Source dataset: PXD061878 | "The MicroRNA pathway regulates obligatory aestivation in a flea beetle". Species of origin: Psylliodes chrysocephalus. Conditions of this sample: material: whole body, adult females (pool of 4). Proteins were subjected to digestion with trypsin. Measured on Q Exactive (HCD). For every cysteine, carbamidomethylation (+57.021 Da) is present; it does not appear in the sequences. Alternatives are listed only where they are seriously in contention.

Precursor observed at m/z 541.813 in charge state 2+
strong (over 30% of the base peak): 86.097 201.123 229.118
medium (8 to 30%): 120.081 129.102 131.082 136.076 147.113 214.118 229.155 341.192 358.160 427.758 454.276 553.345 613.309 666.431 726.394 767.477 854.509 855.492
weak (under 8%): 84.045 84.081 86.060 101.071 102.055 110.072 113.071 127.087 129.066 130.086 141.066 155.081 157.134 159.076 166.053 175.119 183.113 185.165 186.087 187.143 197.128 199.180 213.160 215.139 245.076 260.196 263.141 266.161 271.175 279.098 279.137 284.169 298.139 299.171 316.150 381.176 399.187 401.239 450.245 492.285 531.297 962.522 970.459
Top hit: DLSTIVLGHK - 0.99
Mods: none; Bond coverage: 8 of 9; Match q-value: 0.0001; Protein match: (S)-2-hydroxy-acid oxidase (PSYICH_LOCUS1715, A0A9P0G381); Protein positions: 60-69; Measured neutral mass: 1081.611 Da; Residues the ladder does not order: D1-L2
Marked peaks: 147.113 [y(1)], 284.169 [y(2)], 341.192 [y(3)], 454.276 [y(4)], 553.345 [y(5)], 666.431 [y(6)], 767.477 [y(7)], 854.509 [y(8)], 427.758 [y(8)^2], 229.118 [b(2)], 316.150 [b(3)], 129.102 [y(1)-H2O], 130.086 [y(1)-NH3], 266.161 [y(2)-H2O], 298.139 [b(3)-H2O], 399.187 [b(4)-H2O], 201.123 [a(2)], 185.165 [IV-CO internal], 187.143 [TI-CO internal], 197.128 [TI-H2O internal], 213.160 [IV internal], 215.139 [TI internal], 401.239 [STIV internal], 84.081 [imm. K-NH3], 86.097 [imm. L/I], 110.072 [imm. H]